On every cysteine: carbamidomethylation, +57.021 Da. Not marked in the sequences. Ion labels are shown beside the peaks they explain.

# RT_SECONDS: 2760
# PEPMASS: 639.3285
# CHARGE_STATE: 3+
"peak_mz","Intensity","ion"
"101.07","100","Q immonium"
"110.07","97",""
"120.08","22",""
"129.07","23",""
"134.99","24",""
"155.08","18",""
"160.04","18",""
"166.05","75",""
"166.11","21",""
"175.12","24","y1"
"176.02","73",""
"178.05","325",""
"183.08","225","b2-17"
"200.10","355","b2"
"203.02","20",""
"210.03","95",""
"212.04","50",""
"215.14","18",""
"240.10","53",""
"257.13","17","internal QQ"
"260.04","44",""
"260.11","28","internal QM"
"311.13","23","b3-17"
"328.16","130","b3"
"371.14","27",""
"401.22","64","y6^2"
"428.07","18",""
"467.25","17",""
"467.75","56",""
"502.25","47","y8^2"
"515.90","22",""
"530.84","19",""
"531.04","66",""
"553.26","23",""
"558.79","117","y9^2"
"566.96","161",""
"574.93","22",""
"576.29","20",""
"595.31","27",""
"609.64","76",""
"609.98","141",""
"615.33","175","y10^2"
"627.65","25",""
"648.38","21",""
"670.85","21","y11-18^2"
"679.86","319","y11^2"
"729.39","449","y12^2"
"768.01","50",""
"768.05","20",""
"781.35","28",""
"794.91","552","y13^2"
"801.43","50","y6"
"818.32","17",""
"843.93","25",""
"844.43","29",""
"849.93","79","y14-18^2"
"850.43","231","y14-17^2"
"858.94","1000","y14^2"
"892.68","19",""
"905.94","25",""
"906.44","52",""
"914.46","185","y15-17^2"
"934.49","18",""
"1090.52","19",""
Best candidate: AQQMVEILSDENRNLR
ID confidence: 99%
PTMs: none
Elemental formula: C78H134N26O28S
Precursor error: +2.9 ppm
Explained intensity: 67%
Protein: Angiomotin (AMOT, Q4VCS5)
Observed mass: 1914.964 Da

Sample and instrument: Sample source (organism): Homo sapiens. Proteins were digested with trypsin. MS/MS fragmentation: HCD.